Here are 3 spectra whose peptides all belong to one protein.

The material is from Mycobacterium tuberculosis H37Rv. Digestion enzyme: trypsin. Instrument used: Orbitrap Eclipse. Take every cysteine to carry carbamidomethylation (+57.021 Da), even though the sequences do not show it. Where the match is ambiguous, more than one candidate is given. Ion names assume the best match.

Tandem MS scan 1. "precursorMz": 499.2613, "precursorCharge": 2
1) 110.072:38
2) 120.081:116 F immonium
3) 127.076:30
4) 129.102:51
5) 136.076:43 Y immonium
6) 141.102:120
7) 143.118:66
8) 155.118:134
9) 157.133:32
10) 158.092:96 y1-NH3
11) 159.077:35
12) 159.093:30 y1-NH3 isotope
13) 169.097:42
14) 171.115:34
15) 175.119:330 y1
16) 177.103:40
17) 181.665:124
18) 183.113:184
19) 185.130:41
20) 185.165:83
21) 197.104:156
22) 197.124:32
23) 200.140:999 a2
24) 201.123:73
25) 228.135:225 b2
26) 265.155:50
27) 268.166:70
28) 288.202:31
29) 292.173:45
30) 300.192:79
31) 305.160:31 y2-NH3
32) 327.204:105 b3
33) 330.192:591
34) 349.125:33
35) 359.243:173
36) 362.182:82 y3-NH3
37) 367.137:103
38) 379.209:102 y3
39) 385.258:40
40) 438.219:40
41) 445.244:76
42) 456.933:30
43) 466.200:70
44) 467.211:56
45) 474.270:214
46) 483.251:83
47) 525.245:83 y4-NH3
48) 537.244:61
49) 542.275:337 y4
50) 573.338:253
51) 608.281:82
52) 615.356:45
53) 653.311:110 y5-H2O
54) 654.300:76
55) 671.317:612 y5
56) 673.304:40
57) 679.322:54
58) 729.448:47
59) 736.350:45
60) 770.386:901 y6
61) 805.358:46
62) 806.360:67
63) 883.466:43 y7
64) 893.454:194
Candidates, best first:
1. NLVEYGFR, firm
Likely co-fragmented peptide: DNHVAAAGSVVDALR (3+), giving y2 = 288.202, y3 = 359.243, b3 = 367.137, y4 = 474.270, b5 = 537.244, y5 = 573.338, b6 = 608.281, b7 = 679.322

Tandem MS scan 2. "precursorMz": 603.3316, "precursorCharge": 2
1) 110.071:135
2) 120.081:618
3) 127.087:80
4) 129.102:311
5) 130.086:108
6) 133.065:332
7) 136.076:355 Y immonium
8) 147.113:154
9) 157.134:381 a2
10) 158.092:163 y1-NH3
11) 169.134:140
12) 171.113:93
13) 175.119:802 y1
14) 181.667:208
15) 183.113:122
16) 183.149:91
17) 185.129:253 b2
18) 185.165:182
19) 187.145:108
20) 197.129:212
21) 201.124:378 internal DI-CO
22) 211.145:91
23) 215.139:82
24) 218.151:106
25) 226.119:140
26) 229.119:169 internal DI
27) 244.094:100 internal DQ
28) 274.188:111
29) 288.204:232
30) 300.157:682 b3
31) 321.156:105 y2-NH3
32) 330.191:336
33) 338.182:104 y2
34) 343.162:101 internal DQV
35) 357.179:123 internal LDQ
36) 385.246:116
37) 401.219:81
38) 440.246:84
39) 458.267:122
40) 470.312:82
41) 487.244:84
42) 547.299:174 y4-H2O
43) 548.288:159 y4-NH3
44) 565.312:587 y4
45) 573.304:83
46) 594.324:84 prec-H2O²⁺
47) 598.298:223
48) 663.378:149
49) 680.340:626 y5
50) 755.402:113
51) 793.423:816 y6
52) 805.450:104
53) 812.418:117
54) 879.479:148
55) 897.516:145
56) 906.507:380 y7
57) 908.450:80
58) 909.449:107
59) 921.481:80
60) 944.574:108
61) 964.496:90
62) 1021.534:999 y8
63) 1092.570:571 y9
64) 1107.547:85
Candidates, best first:
1. IADILDQVYR, firm

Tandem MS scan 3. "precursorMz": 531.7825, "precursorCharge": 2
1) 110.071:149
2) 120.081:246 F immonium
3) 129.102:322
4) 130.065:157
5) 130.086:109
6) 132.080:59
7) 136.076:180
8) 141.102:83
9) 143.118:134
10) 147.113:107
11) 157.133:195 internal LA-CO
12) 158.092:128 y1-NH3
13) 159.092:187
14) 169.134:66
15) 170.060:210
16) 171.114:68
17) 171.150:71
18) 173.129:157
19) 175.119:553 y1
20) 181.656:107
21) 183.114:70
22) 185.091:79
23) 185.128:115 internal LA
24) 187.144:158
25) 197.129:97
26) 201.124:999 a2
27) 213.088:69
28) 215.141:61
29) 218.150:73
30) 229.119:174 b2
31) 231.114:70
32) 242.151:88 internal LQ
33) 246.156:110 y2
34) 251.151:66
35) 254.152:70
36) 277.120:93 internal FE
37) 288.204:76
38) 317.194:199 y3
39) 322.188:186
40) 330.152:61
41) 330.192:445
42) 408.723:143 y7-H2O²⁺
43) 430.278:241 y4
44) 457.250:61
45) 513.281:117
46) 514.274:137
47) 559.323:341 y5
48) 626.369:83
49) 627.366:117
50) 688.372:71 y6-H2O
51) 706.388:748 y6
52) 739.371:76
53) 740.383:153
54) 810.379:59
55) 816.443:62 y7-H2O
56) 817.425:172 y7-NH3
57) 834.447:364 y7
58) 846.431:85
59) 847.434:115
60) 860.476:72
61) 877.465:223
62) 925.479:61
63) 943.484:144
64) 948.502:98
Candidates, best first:
1. DLQFELAAR, firm

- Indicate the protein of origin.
  UvrABC system protein B (uvrB, P9WFC7).

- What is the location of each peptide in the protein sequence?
  NLVEYGFR (382-389), IADILDQVYR (615-624), DLQFELAAR (690-698).

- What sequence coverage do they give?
  Together they cover 27 out of 719 residues (4%).